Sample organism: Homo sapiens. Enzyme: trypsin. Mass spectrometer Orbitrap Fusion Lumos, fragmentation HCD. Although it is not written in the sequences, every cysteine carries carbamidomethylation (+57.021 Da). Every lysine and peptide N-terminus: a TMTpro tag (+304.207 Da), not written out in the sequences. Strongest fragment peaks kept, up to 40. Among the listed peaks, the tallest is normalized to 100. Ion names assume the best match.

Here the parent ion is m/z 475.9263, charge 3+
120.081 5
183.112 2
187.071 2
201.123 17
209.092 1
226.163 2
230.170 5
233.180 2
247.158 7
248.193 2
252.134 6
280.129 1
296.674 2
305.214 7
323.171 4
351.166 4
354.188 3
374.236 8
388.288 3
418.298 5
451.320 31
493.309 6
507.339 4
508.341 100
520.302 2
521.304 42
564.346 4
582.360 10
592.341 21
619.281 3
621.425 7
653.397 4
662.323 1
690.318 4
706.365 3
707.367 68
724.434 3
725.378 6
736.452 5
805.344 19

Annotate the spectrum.
Imm-F	120.081
int(AD)	187.071
y1²⁺	226.163
cleaved tag	305.214
y1	451.320
y2	508.341
b2-H3PO4	521.304
b3-H3PO4	592.341
b2	619.281
y3	621.425
a3	662.323
b3	690.318
b4-H3PO4	707.367
y4	736.452
b4	805.344

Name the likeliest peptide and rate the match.
S[+79.9663]FADIGK (confident)